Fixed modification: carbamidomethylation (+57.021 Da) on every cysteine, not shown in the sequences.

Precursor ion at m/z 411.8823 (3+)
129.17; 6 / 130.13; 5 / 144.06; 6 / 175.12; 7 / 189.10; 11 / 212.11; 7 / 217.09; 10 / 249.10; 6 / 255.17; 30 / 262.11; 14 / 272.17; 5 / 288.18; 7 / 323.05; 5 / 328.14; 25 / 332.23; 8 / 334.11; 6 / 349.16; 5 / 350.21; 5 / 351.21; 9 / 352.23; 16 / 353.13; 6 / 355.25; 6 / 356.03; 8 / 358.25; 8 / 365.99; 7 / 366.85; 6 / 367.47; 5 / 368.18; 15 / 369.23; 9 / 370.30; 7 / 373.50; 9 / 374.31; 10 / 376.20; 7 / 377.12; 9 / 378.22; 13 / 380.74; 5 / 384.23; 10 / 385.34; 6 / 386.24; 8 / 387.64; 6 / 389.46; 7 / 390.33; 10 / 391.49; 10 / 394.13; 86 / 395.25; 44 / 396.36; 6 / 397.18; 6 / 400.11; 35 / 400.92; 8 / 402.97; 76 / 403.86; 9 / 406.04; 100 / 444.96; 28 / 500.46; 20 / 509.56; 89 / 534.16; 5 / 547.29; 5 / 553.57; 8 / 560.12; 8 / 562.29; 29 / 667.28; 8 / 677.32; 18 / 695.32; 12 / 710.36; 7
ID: DTEVVDKDGKK, probability 95%
Modifications: none | Elemental formula: C51H88N14O21 | Intensity explained: 39% | Backbone bonds with an ion: 5 of 10 | Source protein: 2',3'-cyclic-nucleotide 2'-phosphodiesterase/3'-nucleotidase (cpdB, P08331) | Order not fixed by the main ion series: D1-T2, V4-D6, G9-K11
Peak annotations: a2 (189.10), b2 (217.09), y5(2+) (288.18), b3-H2O (328.14), y3 (332.23), b7(2+) (394.13), prec-H2O(3+) (406.04), y8(2+) (444.96), y9-H2O(2+) (500.46), y9(2+) (509.56)

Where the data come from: The analysed material came from Escherichia coli. The study asks how formylation or acetylation of initiator methionines affects their oxidation and their enzymatic reduction by methionine sulfoxide reductases. These two runs appear to be in vitro assays of a formylated MobB N-terminal substrate reduced by MsrA or by MsrB. The sample: method: C18 nanoLC, Orbitrap Fusion Lumos, positive mode, DDA CID. The peptides result from digestion with trypsin. Fragment ions were generated by CID. Fragment masses are of low resolution, good to about 0.5 m/z.